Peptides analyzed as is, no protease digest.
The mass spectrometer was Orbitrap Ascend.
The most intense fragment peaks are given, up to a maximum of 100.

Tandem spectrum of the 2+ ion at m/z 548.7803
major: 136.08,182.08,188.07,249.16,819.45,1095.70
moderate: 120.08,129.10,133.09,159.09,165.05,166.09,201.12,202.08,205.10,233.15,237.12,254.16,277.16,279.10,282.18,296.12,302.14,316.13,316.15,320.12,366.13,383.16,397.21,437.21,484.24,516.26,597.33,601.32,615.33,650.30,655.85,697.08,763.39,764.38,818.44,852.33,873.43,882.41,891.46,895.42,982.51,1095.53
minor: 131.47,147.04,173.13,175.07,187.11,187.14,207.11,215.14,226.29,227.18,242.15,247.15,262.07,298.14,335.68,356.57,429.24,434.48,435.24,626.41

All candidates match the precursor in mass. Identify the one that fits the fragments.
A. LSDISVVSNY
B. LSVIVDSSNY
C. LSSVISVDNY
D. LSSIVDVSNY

Pick A, LSDISVVSNY.

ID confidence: confident, 99%
Matched peaks:
136.08,imm(Y)
173.13,a2
182.08,y1
201.12,b2
279.10,y2-NH3
296.12,y2
298.14,b3-H2O
316.15,b3
366.13,y3-NH3
383.16,y3
429.24,b4
516.26,b5
597.33,b6-H2O
615.33,b6
763.39,y7-H2O
764.38,y7-NH3